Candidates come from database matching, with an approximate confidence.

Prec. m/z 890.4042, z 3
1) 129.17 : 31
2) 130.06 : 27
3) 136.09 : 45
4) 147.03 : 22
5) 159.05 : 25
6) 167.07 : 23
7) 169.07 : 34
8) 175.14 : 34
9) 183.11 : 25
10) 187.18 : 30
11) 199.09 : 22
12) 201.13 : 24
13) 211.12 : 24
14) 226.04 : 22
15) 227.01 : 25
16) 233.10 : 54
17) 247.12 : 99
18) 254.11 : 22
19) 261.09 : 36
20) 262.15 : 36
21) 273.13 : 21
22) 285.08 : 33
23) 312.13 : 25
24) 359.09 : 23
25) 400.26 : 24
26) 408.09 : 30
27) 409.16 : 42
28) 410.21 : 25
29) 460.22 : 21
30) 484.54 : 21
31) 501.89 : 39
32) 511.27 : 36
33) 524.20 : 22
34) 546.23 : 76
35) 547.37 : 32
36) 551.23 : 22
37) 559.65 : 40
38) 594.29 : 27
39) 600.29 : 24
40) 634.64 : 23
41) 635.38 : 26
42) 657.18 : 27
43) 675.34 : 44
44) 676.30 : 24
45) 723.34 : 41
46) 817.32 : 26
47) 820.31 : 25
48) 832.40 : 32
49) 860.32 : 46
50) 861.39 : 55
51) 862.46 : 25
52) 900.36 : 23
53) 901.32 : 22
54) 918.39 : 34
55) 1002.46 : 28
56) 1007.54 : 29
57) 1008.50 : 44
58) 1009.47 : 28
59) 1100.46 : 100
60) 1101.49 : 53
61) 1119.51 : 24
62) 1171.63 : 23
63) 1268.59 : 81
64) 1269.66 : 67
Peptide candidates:
#1 KY(+79.97)SNEDTLSVALPYFWEHFDK 0.60
#2 KYS(+79.97)NEDTLSVALPYFWEHFDK 0.35
The peaks do not settle the modification site.
Protein match: Elongation factor 1-gamma (Eef1g, Q9D8N0); Precursor neutral mass: 2668.191 Da
Annotated peaks (best match): 129.17 = y1-H2O, 136.09 = immonium Y, 147.03 = y1, 159.05 = immonium W, 262.15 = y2, 409.16 = y3, 546.23 = y4, 547.37 = y4 isotope, 559.65 = b9(2+), 600.29 = b10-H2O(2+), 675.34 = y5, 676.30 = y5 isotope, 817.32 = b6, 820.31 = y13(2+), 861.39 = y6, 862.46 = y6 isotope, 900.36 = b7-H2O, 918.39 = b7, 1008.50 = y7, 1009.47 = y7 isotope, 1100.46 = b9-H2O, 1101.49 = b9-H2O isotope, 1171.63 = y8, 1268.59 = y9, 1269.66 = y9 isotope

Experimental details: The sample was taken from Mus musculus. Acquisition was done on Orbitrap Fusion Lumos. The fragment scans are low resolution (about ±0.5 m/z).